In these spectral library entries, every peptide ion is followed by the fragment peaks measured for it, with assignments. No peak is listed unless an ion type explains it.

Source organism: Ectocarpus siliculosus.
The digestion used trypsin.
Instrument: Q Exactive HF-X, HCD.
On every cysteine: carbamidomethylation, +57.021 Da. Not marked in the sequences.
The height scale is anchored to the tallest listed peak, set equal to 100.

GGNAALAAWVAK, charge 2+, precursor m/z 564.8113
84.081	21	imm K-NH3
86.097	100	imm L/I
87.056	30	a2+
115.050	9	b2+
129.102	37	y1-H2O+
130.086	15	y1-NH3+
147.113	33	y1+
159.092	11	imm W
200.139	6	y2-H2O+
218.150	18	y2+
229.093	42	b3+
256.167	4	int(AAL)
272.136	17	a4+
300.130	22	b4+
317.219	14	y3+
329.160	10	int(AAW)
354.141	21	b5-NH3+
357.194	5	int(AWV)
371.168	8	b5+
428.229	9	int(AAWV)
442.247	5	int(LAAW)
485.288	14	y4-H2O+
503.298	11	y4+
574.337	12	y5+
645.372	28	y6+
758.457	30	y7+
829.493	23	y8+
900.526	7	y9+
How sure: very strong, 99%